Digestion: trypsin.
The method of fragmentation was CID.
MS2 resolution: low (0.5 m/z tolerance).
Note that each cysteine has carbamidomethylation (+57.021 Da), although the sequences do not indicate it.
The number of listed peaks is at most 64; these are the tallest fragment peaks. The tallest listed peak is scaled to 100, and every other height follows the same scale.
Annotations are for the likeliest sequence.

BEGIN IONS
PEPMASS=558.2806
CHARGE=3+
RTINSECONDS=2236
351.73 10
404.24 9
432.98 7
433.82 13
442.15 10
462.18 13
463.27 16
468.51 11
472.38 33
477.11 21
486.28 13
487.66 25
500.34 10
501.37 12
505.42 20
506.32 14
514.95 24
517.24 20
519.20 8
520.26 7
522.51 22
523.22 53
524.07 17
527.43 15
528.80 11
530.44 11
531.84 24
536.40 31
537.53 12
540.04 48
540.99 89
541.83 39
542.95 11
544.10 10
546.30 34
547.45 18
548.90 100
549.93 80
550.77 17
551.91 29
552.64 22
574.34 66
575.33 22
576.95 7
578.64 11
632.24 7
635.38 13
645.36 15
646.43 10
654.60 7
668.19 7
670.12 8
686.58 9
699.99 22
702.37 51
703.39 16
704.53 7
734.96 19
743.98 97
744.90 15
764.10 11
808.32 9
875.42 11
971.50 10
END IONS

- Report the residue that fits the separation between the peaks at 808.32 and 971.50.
  The gap is 163.18, which matches tyrosine (Y), residue mass 163.06.

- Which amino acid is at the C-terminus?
  Lysine, K.

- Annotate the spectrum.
  404.24 (y4), 517.24 (y5), 574.34 (y6), 645.36 (y7), 702.37 (y8), 743.98 (y16^2), 808.32 (b9), 971.50 (b10), 486.28 (b10^2), 514.95 (b11^2), 635.38 (b14^2), 699.99 (b15^2), 764.10 (b17^2), 519.20 (y11^2 or b6-H2O), 575.33 (y6 isotope), 703.39 (y8 isotope)

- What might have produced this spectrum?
    SVGGHVVDGYGAGIEGAK (confidence 99%)

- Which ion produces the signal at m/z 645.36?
  The ion at m/z 645.36 is y7, corresponding to the last 7 residues (AGIEGAK), charge 1+.

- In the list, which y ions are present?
  y4, y5, y6, y7, y8 and y16.

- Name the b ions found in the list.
  b9, b10, b11, b14, b15 and b17.